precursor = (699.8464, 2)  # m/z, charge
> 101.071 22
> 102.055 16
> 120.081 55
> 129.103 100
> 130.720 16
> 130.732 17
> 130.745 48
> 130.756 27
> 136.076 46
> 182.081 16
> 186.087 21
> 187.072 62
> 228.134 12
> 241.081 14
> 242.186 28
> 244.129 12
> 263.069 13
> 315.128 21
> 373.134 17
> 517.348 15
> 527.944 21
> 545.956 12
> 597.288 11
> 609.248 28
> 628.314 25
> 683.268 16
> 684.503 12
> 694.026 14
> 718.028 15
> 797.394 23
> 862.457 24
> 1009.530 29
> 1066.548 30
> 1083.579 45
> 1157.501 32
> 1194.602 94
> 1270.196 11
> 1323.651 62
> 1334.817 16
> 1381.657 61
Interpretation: LKKFTEDFGQEG (0.99)
PTMs: none; Elemental formula: C63H95N15O21; Monoisotopic mass: 1397.6827 Da; Mass error: -3.2 ppm; Matched intensity: 45%; Backbone bonds with an ion: 7 of 11; Protein: Vacuolar protein sorting-associated protein 4B (VPS4B, O75351); Position in protein: 433-444; Protein's organism: Homo sapiens; Residues the ladder does not order: L1-K2, K3-F4, T5-D7
Peak identities: 101.071 imm. Q; 102.055 imm. E; 120.081 imm. F; 186.087 internal GQ; 187.072 y(2)-H2O+; 242.186 b(2)+; 315.128 y(3)-H2O+; 373.134 y(4)-NH3+; 517.348 b(4)+; 862.457 b(7)+; 1009.530 b(8)+; 1066.548 b(9)+; 1157.501 y(10)+; 1194.602 b(10)+; 1323.651 b(11)+

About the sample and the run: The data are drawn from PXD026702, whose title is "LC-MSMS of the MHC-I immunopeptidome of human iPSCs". The analysed material came from Homo sapiens. No protease step here; the peptides were measured undigested. Note that the instrument was Q Exactive HF.